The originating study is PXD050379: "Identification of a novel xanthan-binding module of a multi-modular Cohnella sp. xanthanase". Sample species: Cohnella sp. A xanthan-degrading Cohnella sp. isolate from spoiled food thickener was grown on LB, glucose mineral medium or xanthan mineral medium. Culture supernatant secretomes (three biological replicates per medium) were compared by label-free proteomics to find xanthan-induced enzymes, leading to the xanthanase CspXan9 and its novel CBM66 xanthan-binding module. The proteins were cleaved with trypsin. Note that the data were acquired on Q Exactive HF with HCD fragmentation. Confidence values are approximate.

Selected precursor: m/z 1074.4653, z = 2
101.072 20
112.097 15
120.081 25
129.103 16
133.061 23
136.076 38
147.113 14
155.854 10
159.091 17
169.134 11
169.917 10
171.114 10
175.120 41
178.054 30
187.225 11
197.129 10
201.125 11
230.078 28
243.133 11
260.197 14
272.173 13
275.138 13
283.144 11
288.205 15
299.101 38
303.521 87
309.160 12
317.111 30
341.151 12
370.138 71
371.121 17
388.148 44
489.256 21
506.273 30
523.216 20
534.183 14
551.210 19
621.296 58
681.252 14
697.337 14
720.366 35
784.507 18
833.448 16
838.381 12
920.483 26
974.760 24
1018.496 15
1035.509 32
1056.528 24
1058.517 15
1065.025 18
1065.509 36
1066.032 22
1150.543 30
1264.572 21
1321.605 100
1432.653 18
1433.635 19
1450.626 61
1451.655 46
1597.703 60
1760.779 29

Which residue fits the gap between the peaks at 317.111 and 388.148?
With a residue mass of 71.037, alanine (A) matches the gap of 71.037.

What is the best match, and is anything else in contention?
  DNSAYFEGNDDSLVDW[+31.9898]LR - very likely, 90%

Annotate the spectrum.
ion	m/z
y(11)	1321.605
b(4)-H2O	370.138
y(12)	1450.626
y(13)	1597.703
y(4)	621.296
b(4)	388.148
y(1)	175.120
b(3)-H2O	299.101
Y immonium	136.076
y(5)	720.366
y(8)	1035.509
b(3)	317.111
y(9)	1150.543
y(3)	506.273
y(14)	1760.779
b(2)	230.078
y(7)	920.483
F immonium	120.081
y(10)	1264.572
a(5)	523.216
y(12)-NH3	1433.635
b(5)	551.210
y(12)-H2O	1432.653
W immonium	159.091
b(4)-NH3	371.121
y(6)	833.448
y(8)-NH3	1018.496
y(2)	288.205
b(5)-NH3	534.183
b(6)-NH3	681.252
SL internal	201.125